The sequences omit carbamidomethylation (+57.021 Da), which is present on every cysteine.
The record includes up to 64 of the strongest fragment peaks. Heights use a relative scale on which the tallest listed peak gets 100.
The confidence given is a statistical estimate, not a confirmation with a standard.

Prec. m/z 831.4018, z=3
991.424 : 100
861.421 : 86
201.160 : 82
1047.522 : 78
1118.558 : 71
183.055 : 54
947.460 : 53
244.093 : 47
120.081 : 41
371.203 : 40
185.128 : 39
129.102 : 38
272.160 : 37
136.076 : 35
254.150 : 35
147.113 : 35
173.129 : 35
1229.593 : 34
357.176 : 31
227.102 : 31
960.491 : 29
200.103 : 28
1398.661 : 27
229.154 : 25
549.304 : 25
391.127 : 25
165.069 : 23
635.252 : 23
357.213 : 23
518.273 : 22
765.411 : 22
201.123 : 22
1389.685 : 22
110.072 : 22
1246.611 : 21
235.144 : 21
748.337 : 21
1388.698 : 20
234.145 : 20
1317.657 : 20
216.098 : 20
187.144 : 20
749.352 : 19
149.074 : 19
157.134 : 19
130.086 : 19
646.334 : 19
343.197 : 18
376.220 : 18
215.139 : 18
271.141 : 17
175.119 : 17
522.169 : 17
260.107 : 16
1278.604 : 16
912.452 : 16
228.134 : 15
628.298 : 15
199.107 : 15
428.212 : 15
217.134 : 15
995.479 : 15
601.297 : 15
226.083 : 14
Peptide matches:
1) MQDM(ox)LLNEIAAQASVSQQFHSK | 0.65
2) M(ox)QDMLLNEIAAQASVSQQFHSK | 0.35
Localization is not certain.
Ions assigned under the best match: 991.424 b8; 861.421 y7; 1047.522 y9; 1118.558 y10; 244.093 internal QD; 120.081 imm(F); 371.203 y3; 185.128 internal IA; 129.102 y1-18; 147.113 y1; 1229.593 y11-17; 357.176 internal LNE; 960.491 y8; 200.103 internal AQ; 391.127 internal QDM(ox); 635.252 b5; 518.273 y4; 110.072 imm(H); 1246.611 y11; 748.337 b6; 1388.698 y13; 234.145 y2; 1317.657 y12; 216.098 internal SQ; 157.134 internal IA-28; 130.086 y1-17; 646.334 y5; 271.141 internal AAQ; 522.169 b4; 260.107 b2; 228.134 internal LN; 428.212 internal NEIA

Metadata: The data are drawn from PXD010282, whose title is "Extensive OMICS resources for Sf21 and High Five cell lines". Organisms in this study: Spodoptera frugiperda and Trichoplusia ni. Recorded for this sample: strain: Sf21; material: cells; extract: tryptic peptides, high pH reversed-phase prefractionated; method: MaxQuant Andromeda peak list, HCD FTMS. The sample was digested using trypsin. Fragment m/z values are singly charged equivalents where a charge could be assigned, and as recorded otherwise.